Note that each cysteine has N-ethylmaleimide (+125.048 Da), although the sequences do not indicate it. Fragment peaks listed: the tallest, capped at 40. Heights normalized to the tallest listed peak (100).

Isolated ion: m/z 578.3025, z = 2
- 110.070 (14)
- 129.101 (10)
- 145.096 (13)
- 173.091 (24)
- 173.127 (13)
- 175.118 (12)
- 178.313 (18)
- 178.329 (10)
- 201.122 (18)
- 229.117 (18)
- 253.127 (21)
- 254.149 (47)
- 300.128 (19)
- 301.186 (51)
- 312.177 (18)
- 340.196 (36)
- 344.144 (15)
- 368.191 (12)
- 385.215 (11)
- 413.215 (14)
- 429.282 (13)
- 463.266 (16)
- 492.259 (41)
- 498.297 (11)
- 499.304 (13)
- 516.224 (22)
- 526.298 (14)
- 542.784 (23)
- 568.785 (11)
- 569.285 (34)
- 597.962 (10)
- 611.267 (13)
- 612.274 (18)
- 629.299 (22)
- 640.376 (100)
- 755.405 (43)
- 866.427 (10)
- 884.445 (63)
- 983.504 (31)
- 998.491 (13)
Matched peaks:
| m/z | ion |
|---|---|
| 640.376 | y6 |
| 884.445 | y8 |
| 301.186 | y3 |
| 254.149 | b3-H2O |
| 755.405 | y7 |
| 492.259 | y9++ |
| 340.196 | int(PNK) |
| 983.504 | y9 |
| 173.091 | b2 |
| 542.784 | y10++ |
| 516.224 | b5 |
| 312.177 | y6-NH3++ |
| 201.122 | int(TV) |
| 229.117 | int(VE) |
| 344.144 | int(VED) |
| 526.298 | y5-NH3 |
| 429.282 | y4 |
| 145.096 | a2 |
| 173.127 | int(TV-CO) |
| 866.427 | y8-H2O |
| 129.101 | y1-H2O |
Peptide call: ATVEDPNKPGK, 0.99
Modifications: none
Chemical formula: C49H82N14O18
Precursor error: -2.3 ppm
Explained intensity: 68%
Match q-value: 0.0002
Precursor neutral mass: 1154.590 Da
Cleavage: one end was not made by the enzyme
Order taken from the database: P6-N7, P9-K11

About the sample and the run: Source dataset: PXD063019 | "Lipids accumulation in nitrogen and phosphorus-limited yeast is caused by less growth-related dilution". The study's record names Yarrowia lipolytica and Rhodotorula toruloides. The enzyme used for digestion was trypsin. Fragmentation method: HCD.